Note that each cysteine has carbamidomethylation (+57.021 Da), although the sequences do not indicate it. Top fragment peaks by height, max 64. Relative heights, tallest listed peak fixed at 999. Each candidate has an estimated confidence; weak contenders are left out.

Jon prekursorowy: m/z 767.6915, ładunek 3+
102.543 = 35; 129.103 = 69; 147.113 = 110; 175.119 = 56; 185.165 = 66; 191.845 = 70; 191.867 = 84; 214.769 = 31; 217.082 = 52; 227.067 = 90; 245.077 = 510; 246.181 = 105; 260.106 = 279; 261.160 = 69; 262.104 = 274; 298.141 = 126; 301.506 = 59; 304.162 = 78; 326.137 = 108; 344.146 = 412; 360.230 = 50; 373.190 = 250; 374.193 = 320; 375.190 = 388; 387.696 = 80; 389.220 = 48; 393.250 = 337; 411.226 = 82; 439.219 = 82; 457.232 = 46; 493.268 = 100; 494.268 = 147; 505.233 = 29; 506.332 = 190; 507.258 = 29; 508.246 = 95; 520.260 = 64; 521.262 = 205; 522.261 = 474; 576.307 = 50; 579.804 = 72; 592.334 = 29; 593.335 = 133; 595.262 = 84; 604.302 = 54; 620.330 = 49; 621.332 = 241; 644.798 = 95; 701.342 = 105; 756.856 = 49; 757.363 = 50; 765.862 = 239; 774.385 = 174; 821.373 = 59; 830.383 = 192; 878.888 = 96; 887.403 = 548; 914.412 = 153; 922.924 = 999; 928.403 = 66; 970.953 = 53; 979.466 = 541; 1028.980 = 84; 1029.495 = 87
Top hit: EDVIANEELVNEGDGRQEER [very high]
Mods: none | Molecular formula: C92H149N29O40 | Monoisotopic mass: 2300.0517 Da | Error: +0.4 ppm | Protein: Protein arginine N-methyltransferase 5 (PRMT5, A0A8V0XMM6) | Location: 263-282 | Order taken from the database: E1-D2, N11-D14, G15-E18
Peak annotations:
102.543 = 35 [?]; 129.103 = 69 [?]; 147.113 = 110 [?]; 175.119 = 56 [y1]; 185.165 = 66 [?]; 191.845 = 70 [?]; 191.867 = 84 [?]; 214.769 = 31 [?]; 217.082 = 52 [a2]; 227.067 = 90 [b2-H2O]; 245.077 = 510 [b2]; 246.181 = 105 [?]; 260.106 = 279 [?]; 261.160 = 69 [?]; 262.104 = 274 [?]; 298.141 = 126 [?]; 301.506 = 59 [?]; 304.162 = 78 [y2]; 326.137 = 108 [b3-H2O]; 344.146 = 412 [b3]; 360.230 = 50 [?]; 373.190 = 250 [?]; 374.193 = 320 [?]; 375.190 = 388 [?]; 387.696 = 80 [y6 2+]; 389.220 = 48 [?]; 393.250 = 337 [?]; 411.226 = 82 [?]; 439.219 = 82 [b4-H2O]; 457.232 = 46 [b4]; 493.268 = 100 [?]; 494.268 = 147 [?]; 505.233 = 29 [?]; 506.332 = 190 [?]; 507.258 = 29 [?]; 508.246 = 95 [?]; 520.260 = 64 [?]; 521.262 = 205 [?]; 522.261 = 474 [?]; 576.307 = 50 [?]; 579.804 = 72 [?]; 592.334 = 29 [?]; 593.335 = 133 [?]; 595.262 = 84 [y10 2+]; 604.302 = 54 [?]; 620.330 = 49 [?]; 621.332 = 241 [?]; 644.798 = 95 [y11 2+]; 701.342 = 105 [y12 2+]; 756.856 = 49 [y13-H2O 2+]; 757.363 = 50 [y6-NH3]; 765.862 = 239 [y13 2+]; 774.385 = 174 [y6]; 821.373 = 59 [y14-H2O 2+]; 830.383 = 192 [y14 2+]; 878.888 = 96 [y15-NH3 2+]; 887.403 = 548 [y15 2+]; 914.412 = 153 [y16-NH3 2+]; 922.924 = 999 [y16 2+]; 928.403 = 66 [?]; 970.953 = 53 [y17-NH3 2+]; 979.466 = 541 [y17 2+]; 1028.980 = 84 [?]; 1029.495 = 87 [?]

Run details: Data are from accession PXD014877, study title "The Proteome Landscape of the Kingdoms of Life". Sample conditions: organism: Gallus gallus; fraction: high-pH fraction 7. Digestion protease: trypsin. The measurements used Q Exactive as the mass spectrometer and HCD for fragmentation.